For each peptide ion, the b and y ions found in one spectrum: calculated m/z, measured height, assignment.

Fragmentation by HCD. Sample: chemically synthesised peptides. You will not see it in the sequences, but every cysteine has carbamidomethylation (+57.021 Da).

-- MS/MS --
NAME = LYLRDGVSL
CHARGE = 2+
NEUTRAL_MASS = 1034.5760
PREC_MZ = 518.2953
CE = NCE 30
Ion m/z   int       ion
-----------------------------
132.1019  37        y1+
219.1339  88        y2+
277.1547  22        b2+
318.2024  7         y3+
409.2320  1         b7++
452.7480  6         b8++
461.7533  2         y8++
546.3398  5         b4+
646.3519  19        y6+
661.3668  3         b5+
718.3882  15        b6+
759.4359  100       y7+
817.4567  95        b7+
904.4887  36        b8+
922.4993  39        y8+

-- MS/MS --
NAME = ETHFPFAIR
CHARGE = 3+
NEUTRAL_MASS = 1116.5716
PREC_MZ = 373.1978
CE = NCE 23
Ion m/z   int       ion
-----------------------------
175.1190  8         y1+
180.1237  3         y3++
288.2030  32        y2+
302.1843  5         y5++
306.6425  2         b5++
359.2401  100       y3+
368.1565  5         b3+
444.2480  1         y7++
494.7718  3         y8++
506.3085  17        y4+
515.2249  8         b4+
603.3613  5         y5+
612.2776  2         b5+
750.4297  1         y6+
759.3461  2         b6+

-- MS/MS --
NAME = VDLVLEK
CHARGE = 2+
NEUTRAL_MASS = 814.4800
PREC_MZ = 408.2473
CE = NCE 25
Ion m/z   int       ion
-----------------------------
147.1128  10        y1+
215.1026  51        b2+
276.1554  16        y2+
301.1996  3         y5++
328.1867  23        b3+
389.2395  41        y3+
427.2551  2         b4+
488.3079  32        y4+
601.3920  87        y5+
716.4189  100       y6+

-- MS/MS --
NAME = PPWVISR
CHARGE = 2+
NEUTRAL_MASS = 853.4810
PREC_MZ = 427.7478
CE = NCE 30
Ion m/z   int       ion
-----------------------------
175.1190  9         y1+
195.1128  4         b2+
262.1510  4         y2+
330.6950  2         y5++
375.2350  24        y3+
379.2214  100       y6++
381.1921  3         b3+
474.3035  64        y4+
480.2605  3         b4+
593.3446  2         b5+
660.3828  63        y5+
757.4355  80        y6+